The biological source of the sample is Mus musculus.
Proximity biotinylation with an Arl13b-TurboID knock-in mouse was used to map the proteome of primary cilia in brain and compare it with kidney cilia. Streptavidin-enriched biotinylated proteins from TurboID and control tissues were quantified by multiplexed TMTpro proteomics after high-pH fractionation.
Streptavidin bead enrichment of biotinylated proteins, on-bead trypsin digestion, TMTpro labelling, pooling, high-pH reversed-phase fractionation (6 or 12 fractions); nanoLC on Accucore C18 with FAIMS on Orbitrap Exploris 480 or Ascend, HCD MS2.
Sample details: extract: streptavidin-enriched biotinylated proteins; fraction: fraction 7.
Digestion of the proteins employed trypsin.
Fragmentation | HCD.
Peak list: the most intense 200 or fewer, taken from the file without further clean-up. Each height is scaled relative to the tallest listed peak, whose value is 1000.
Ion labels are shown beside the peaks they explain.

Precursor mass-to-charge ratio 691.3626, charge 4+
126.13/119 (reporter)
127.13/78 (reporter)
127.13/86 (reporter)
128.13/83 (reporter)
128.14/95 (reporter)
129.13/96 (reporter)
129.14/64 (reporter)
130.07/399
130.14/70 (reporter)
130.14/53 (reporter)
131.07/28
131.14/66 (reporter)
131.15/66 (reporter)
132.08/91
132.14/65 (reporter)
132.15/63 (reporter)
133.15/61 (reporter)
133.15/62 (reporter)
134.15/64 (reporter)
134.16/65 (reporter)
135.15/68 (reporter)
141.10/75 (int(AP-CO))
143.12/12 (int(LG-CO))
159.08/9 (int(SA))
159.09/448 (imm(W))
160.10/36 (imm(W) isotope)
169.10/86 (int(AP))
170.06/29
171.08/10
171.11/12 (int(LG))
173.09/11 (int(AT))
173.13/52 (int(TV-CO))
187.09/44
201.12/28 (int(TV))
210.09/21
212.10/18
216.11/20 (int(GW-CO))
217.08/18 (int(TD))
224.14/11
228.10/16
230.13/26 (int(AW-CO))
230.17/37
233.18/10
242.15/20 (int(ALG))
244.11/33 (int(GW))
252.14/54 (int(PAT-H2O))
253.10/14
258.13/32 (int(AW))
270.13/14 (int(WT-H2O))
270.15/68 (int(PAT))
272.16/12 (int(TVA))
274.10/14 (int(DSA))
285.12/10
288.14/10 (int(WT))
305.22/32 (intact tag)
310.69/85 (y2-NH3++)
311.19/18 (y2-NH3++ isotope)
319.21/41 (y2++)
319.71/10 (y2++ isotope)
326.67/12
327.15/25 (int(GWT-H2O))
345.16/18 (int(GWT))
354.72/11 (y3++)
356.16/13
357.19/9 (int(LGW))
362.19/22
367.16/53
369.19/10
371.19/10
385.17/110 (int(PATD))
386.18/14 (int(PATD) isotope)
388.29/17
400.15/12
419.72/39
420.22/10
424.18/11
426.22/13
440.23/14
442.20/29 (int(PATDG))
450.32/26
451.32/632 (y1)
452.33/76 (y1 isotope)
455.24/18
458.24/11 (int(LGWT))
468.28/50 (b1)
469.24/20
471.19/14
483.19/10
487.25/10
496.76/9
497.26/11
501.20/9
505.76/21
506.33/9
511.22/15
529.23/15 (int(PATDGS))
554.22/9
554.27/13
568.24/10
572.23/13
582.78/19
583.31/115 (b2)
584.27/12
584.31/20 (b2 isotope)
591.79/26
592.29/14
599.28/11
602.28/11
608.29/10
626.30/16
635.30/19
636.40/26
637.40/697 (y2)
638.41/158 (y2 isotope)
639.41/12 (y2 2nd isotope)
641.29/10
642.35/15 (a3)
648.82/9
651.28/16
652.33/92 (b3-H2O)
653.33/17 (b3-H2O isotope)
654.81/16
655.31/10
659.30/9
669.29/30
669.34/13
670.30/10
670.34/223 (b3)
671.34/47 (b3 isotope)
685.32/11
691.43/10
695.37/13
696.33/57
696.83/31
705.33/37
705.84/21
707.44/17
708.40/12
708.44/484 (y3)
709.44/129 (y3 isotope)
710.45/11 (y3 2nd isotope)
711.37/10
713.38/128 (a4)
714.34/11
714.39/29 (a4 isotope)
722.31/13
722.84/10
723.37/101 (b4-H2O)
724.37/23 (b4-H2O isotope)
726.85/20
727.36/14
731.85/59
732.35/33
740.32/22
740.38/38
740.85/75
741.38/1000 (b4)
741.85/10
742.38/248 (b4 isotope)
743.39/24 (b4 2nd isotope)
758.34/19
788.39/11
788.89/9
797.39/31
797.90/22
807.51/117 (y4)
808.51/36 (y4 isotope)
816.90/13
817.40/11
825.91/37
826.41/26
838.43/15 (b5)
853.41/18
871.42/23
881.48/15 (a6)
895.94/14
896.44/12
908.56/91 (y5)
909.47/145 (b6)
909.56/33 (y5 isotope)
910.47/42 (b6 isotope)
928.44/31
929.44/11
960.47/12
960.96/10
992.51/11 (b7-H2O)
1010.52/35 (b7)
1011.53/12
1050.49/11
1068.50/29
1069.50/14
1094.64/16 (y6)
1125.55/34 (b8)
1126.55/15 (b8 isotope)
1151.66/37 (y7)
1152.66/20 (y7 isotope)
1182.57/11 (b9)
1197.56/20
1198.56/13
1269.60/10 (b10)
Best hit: [+304.2071]-YDSAPATDGSGTALGWTVAWK[+304.2071]
Confidence in the match: very strong
Other candidates: n/a
Molecular formula: C113[13C]14H190N26[15N]4O38
Calculated monoisotopic mass: 2761.4208 Da
Precursor error: +0.2 ppm
Explained intensity: 76%
Backbone bonds with an ion: 17 of 20
Protein match: Streptavidin (P22629)
Residues: 84-104
Protein's organism: Streptomyces avidinii
Precursor neutral mass: 2761.421 Da
Order not shown by the fragments: G11-L14